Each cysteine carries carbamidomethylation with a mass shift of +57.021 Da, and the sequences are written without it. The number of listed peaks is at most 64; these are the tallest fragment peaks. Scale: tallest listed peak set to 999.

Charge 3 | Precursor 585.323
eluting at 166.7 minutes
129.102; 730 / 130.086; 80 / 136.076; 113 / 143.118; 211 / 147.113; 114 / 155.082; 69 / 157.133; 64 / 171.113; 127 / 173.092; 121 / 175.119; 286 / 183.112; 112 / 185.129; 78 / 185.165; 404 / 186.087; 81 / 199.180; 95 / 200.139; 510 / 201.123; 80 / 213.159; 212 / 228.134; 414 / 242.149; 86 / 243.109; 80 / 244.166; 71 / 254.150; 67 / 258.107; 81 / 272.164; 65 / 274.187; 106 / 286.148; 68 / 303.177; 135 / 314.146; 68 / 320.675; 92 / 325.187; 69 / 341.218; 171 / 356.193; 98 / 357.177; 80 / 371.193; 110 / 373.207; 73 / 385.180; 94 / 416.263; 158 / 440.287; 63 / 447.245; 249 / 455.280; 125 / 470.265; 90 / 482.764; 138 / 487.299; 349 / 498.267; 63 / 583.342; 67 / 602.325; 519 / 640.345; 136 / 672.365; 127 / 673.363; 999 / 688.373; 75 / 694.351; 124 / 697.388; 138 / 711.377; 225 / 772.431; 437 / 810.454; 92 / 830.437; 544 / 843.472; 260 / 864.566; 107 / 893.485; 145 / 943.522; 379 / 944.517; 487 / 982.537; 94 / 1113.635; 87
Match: VIGQNQAVTAVADAIQR
Probability correct: 99%
Elemental formula: C74H128N24O25; Backbone bonds with an ion: 12 of 16; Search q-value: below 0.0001; Observed mass: 1752.947 Da; Stretches of unproven order: V1-I2, G3-Q6
Annotated peaks: [(143.118, "int. IG-CO"), (155.082, "int. TA-H2O"), (157.133, "int. AI-CO"), (171.113, "int. IG"), (173.092, "int. TA"), (175.119, "y1"), (183.112, "int. VT-H2O"), (185.129, "int. AI"), (185.165, "a2"), (186.087, "int. GQ"), (201.123, "int. VT"), (213.159, "b2"), (242.149, "int. IQ"), (243.109, "int. QN"), (258.107, "int. ADA"), (286.148, "y2-NH3"), (303.177, "y2"), (314.146, "int. NQA"), (357.177, "int. AVAD"), (371.193, "int. ADAI"), (416.263, "y3"), (470.265, "y4-NH3"), (487.299, "y4"), (602.325, "y5"), (640.345, "b6"), (673.363, "y6"), (694.351, "b7-NH3"), (711.377, "b7"), (772.431, "y7"), (810.454, "b8"), (843.472, "y8"), (893.485, "b9-H2O"), (944.517, "y9"), (982.537, "b10")]

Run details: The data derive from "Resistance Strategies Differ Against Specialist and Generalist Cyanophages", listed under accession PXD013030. Experimental condition: organism: Synechococcus; treatment: cyanophage infection. Proteins were cut into peptides with trypsin. Recorded with HCD fragmentation (instrument: Q Exactive).